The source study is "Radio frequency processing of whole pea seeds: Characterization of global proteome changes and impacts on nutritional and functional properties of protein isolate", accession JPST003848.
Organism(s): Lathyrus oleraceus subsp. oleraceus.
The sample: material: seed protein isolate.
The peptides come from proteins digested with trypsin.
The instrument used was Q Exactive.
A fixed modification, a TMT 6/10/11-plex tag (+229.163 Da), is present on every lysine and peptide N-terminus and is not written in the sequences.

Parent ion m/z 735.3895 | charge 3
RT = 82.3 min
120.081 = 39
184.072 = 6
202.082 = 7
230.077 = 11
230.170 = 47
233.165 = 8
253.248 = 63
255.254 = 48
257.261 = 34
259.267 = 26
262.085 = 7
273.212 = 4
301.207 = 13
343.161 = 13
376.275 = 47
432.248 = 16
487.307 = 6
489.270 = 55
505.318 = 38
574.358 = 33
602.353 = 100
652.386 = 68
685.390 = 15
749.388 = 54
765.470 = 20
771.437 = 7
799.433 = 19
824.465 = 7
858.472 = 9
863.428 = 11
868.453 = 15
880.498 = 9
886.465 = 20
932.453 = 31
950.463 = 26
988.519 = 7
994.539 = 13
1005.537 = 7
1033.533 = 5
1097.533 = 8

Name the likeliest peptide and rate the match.
AMGIM(ox)NSFINDIFEK (confidence 0.99)

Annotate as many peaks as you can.
120.08 immonium F | 184.07 internal-NS-H2O | 202.08 internal-NS | 230.08 internal-ND | 230.17 intact tag | 262.09 internal-M(ox)N | 273.21 a1 | 301.21 b1 | 343.16 internal-IND | 376.28 y1 | 432.25 b2 | 487.31 y2-H2O | 489.27 b3 | 505.32 y2 | 574.36 a4 | 602.35 b4 | 652.39 y3 | 685.39 b5-CH4SO | 749.39 b5 | 765.47 y4 | 799.43 b6-CH4SO | 863.43 b6 | 880.50 y5 | 886.47 b7-CH4SO | 932.45 b7-H2O | 950.46 b7 | 994.54 y6 | 1033.53 b8-CH4SO | 1097.53 b8

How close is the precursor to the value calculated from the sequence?
m/z calculated: 735.3880. Resulting error: +2.0 ppm.

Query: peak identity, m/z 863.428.
mz=863.428; ion=b6; description=the first 6 residues (AMGIMN), charge 1+

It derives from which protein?
Histone H2B (Fragments) (HIS2B, Q99285, Pisum sativum), residues 53 to 67; the same sequence is also encoded elsewhere (other genes: 21).

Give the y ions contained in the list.
y1, y2, y3, y4, y5 and y6.